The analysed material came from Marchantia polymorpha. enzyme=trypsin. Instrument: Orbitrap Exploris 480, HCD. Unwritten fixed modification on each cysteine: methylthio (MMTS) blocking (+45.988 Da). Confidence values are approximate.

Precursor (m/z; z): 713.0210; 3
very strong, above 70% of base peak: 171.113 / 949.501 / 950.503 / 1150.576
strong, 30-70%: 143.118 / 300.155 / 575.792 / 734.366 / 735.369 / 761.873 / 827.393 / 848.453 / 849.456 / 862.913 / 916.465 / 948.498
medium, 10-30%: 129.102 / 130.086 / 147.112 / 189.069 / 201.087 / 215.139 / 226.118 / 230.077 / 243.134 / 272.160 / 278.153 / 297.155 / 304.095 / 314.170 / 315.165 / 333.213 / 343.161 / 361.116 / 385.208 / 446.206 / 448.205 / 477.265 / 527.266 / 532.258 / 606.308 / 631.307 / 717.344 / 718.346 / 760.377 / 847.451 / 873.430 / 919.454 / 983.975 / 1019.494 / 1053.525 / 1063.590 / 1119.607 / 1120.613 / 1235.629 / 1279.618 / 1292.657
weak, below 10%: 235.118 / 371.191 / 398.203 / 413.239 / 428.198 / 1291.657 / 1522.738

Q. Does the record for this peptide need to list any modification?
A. No.

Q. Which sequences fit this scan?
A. VAELAMGSVEPHGVNRPDMK
P(correct): 0.99

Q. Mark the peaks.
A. y1 at 147.112 | y2 at 278.153 | y6 at 760.377 | y8 at 916.465 | y9 at 1053.525 | y9²⁺ at 527.266 | y10 at 1150.576 | y10²⁺ at 575.792 | y11 at 1279.618 | y14 at 1522.738 | y14²⁺ at 761.873 | y15²⁺ at 827.393 | y16²⁺ at 862.913 | y17²⁺ at 919.454 | y18²⁺ at 983.975 | y19²⁺ at 1019.494 | b2 at 171.113 | b3 at 300.155 | b4 at 413.239 | y1-H2O at 129.102 | y1-NH3 at 130.086 | y11-H2O²⁺ at 631.307 | a2 at 143.118 | a3 at 272.160 | internal MG at 189.069 | internal AE at 201.087 | internal EL-CO at 215.139 | internal PH at 235.118 | internal EL at 243.134 | internal AEL at 314.170 | internal AELA at 385.208

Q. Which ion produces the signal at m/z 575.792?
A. The peak at m/z 575.792 belongs to y10²⁺, i.e. the last 10 residues (PHGVNRPDMK), charge 2+.

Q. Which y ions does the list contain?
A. y1, y2, y6, y8, y9, y10, y11, y14, y15, y16, y17, y18 and y19.